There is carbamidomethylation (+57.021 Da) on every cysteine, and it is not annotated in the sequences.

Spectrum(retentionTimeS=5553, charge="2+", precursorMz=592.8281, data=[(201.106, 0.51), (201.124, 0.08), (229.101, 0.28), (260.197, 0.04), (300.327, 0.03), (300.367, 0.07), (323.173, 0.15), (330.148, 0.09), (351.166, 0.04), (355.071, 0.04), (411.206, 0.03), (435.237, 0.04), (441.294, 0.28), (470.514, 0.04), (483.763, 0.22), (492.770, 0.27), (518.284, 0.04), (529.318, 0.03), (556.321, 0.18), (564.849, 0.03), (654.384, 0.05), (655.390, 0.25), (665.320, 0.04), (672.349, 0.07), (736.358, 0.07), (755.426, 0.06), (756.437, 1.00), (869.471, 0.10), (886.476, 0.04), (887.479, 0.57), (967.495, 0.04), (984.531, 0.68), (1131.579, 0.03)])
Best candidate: SIPMTVDFIR(+6)
Certainty: 99%
PTMs: a heavy SILAC label on R10 | Elemental formula: C47[13C]6H87N13O15S | Calculated mass: 1183.6367 Da | Precursor mass error: +4.2 ppm | Intensity explained: 84% | Bond coverage: 6 of 9 | From protein: Hypoxanthine-guanine phosphoribosyltransferase (HPRT1, P00492) | Protein positions: 92-101 | Organism: Homo sapiens
Fragment annotation: 756.437 y6; 984.531 y8; 887.479 y7; 201.106 int PM-CO; 441.294 y3; 229.101 int PM; 492.770 y8^2; 655.390 y5; 483.763 y8-H2O^2; 556.321 y4; 869.471 y7-H2O; 330.148 int PMT; 201.124 b2; 435.237 y7-H2O^2; 411.206 b4-H2O

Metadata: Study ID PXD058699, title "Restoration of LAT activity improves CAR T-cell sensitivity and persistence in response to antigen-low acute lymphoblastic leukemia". The sample material stems from Homo sapiens. Conditions of this sample: strain: Jurkat (CD22BBz CAR clone) co-incubated with NALM6; material: cells; time: 15 min co-incubation; extract: phosphopeptides (TiO2 and Fe-NTA enrichment); fraction: high pH fraction 11. The protease here was trypsin. For these measurements the instrument was Q Exactive HF-X and fragmentation was done by HCD.